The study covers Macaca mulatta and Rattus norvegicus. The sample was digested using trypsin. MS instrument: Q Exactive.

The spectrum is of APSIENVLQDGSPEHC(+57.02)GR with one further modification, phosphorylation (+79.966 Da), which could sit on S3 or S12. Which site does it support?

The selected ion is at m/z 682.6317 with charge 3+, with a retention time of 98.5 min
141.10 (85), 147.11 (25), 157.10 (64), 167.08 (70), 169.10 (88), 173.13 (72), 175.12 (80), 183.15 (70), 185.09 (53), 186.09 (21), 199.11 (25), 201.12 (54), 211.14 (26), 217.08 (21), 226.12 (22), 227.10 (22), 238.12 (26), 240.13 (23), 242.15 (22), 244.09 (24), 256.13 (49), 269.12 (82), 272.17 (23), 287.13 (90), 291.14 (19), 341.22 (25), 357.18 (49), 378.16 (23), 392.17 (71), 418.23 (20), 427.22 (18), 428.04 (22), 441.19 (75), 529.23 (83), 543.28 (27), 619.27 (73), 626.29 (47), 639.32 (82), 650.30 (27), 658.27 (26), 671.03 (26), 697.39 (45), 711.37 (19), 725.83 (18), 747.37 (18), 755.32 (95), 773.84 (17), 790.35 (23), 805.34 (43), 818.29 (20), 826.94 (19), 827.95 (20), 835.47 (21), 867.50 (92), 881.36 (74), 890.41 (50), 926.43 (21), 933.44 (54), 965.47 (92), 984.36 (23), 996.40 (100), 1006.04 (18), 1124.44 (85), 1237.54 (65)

Modified at S12: APSIENVLQDGS(+79.97)PEHC(+57.02)GR. S12 accounts for b3 at 256.13 and b7 at 711.37, which S3 cannot do.

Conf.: firm
Assignments:
y1 175.12
y3 392.17
y4 529.23
y5 658.27
y6 755.32
y6^2+ 378.16
b2 169.10
b3 256.13
b7 711.37
y8-H3PO4 881.36
y8-H3PO4^2+ 441.19
y9-H3PO4 996.40
y10-H3PO4 1124.44
y11-H3PO4 1237.54
y11-H3PO4^2+ 619.27
y13-H3PO4^2+ 725.83
y14-H3PO4^2+ 790.35
y16-H3PO4^2+ 890.41
b3-H2O 238.12
a2 141.10
PS-CO internal 157.10
PS-H2O internal 167.08
SI-CO internal 173.13
PS internal 185.09
PE-CO internal 199.11
SI internal 201.12
PE internal 227.10
LQ internal 242.15
EN internal 244.09
VLQ internal 341.22
IEN internal 357.18
PSIE internal 427.22